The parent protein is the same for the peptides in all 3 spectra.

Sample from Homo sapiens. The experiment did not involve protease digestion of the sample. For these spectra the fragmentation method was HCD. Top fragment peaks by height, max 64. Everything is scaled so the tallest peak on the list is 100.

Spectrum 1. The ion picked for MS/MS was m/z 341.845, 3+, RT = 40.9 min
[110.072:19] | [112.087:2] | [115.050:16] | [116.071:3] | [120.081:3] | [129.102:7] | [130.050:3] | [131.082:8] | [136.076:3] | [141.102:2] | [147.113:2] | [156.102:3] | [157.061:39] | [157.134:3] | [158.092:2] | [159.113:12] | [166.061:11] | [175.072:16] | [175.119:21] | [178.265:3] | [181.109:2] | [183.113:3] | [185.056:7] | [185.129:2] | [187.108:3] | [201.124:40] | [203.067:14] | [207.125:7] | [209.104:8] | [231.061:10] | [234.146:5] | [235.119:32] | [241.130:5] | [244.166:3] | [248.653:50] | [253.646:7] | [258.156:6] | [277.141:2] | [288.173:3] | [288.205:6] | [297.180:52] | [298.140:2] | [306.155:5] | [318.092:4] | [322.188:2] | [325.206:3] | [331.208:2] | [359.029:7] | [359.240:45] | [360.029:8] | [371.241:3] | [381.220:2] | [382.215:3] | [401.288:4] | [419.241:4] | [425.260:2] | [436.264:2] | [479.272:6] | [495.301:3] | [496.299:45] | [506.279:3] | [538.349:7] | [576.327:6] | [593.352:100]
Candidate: SDDIPHALR, firm
Fragment matches: {"imm(H)": 110.07, "imm(R-NH3)": 112.09, "int. AL-CO": 157.13, "y1-NH3+": 158.09, "a2+": 175.07, "y1+": 175.12, "int. HA-CO": 181.11, "b2-H2O+": 185.06, "int. AL": 185.13, "b2+": 203.07, "int. PH-CO": 207.13, "int. HA": 209.10, "int. DD": 231.06, "int. PH": 235.12, "y4++": 248.65, "y2+": 288.21, "y5++": 297.18, "int. PHA": 306.16, "b3+": 318.09, "int. HAL": 322.19, "y3+": 359.24, "int. IPHA": 419.24, "y4-NH3+": 479.27, "y4+": 496.30, "y5-NH3+": 576.33, "y5+": 593.35}

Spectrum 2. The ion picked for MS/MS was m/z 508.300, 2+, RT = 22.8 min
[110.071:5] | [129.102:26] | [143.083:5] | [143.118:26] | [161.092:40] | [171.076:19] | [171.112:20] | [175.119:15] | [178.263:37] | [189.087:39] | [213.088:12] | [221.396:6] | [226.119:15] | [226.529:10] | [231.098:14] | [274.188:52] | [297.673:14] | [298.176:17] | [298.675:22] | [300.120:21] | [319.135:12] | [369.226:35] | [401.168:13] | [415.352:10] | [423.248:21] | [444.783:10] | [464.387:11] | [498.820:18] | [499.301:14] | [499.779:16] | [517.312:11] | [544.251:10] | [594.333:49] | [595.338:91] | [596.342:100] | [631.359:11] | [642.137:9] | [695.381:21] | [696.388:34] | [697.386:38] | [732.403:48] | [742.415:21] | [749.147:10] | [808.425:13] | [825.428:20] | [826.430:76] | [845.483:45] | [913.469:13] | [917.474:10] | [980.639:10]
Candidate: AVITNKDVR, firm
Fragment matches: {"a2+": 143.12, "b2+": 171.11, "y1+": 175.12, "y2+": 274.19, "y7++": 423.25, "parent-H2O++": 499.30, "parent-NH3++": 499.78, "y4+": 517.31, "y5+": 631.36, "y6+": 732.40, "b7+": 742.42, "y7+": 845.48}

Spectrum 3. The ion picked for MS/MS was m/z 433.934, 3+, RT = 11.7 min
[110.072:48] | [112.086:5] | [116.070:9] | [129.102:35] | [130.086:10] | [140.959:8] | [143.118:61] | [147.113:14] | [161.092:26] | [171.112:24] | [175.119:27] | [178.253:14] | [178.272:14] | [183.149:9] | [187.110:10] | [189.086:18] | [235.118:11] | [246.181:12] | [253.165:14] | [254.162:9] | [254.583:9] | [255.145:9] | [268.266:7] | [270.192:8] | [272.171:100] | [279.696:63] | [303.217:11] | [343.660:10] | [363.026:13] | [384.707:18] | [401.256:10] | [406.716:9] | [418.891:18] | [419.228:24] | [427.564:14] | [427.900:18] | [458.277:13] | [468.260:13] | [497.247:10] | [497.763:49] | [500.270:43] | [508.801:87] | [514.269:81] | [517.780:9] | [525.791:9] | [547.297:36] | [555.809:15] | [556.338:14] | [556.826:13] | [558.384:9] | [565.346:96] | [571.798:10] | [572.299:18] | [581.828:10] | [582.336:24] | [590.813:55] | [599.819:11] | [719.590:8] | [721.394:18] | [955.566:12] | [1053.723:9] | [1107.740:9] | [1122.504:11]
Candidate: AVITNKDVRKR, firm
Fragment matches: {"imm(R-NH3)": 112.09, "a2+": 143.12, "b2+": 171.11, "y1+": 175.12, "y4++": 279.70, "y2+": 303.22, "y6++": 401.26, "y7++": 458.28, "y8++": 508.80, "y9-H2O++": 556.34, "y9-NH3++": 556.83, "y4+": 558.38, "y9++": 565.35}

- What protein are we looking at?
  Eukaryotic translation initiation factor 3 subunit E (EIF3E, P60228).

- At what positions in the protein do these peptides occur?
  SDDIPHALR (63-71), AVITNKDVR (260-268), AVITNKDVRKR (260-270).

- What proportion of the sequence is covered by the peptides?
  4%, that is 20 of 445 residues.